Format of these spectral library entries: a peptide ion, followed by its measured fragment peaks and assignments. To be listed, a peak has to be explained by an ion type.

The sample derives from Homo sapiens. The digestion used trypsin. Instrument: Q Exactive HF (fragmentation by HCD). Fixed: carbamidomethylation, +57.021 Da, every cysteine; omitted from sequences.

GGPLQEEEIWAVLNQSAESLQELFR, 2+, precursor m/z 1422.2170
212.103 : 78 b3 / 297.192 : 75 a4 / 322.188 : 84 y2 / 325.188 : 86 b4 / 339.204 : 121 internal PLQ /
435.274 : 86 y3 / 436.218 : 58 b5-17 / 453.245 : 86 b5 / 564.316 : 90 y4 / 565.264 : 55 b6-17 /
582.290 : 82 b6 / 692.376 : 127 y5 / 711.332 : 76 b7 / 726.331 : 76 internal PLQEEE / 805.453 : 57 y6 /
822.371 : 82 b8-18 / 823.357 : 50 b8-17 / 840.375 : 200 b8 / 892.489 : 257 y7 / 935.445 : 113 b9-18 /
953.458 : 277 b9 / 1021.529 : 147 y8 / 1092.572 : 143 y9 / 1139.537 : 127 b10 / 1179.601 : 369 y10 /
1192.560 : 49 b11-18 / 1193.559 : 57 b11-17 / 1210.578 : 191 b11 / 1290.633 : 59 y11-17 / 1291.634 : 79 b12-18 /
1307.660 : 211 y11 / 1309.643 : 192 b12 / 1404.676 : 129 y12-17 / 1405.697 : 71 b13-17 / 1517.760 : 54 y13-17 /
1534.792 : 912 y13 / 1616.817 : 54 y14-17 / 1633.859 : 604 y14 / 1687.877 : 55 y15-17 / 1704.895 : 765 y15 /
1873.960 : 83 y16-17 / 1890.988 : 1000 y16 / 2004.079 : 226 y17 / 2133.114 : 159 y18 / 2391.194 : 115 y20
Posterior probability: 99%

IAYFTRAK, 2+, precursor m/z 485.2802
84.081 : 1000 imm(K-17) / 86.097 : 533 imm(L/I) / 101.108 : 34 imm(K) / 129.102 : 285 y1-18 / 130.086 : 135 y1-17 /
136.076 : 258 imm(Y) / 147.113 : 292 y1 / 157.134 : 207 a2 / 185.128 : 150 b2 / 348.192 : 44 b3 /
393.217 : 56 y6^2 / 428.736 : 31 y7^2 / 622.366 : 137 y5 / 785.433 : 190 y6 / 856.457 : 55 y7
Posterior probability: 90%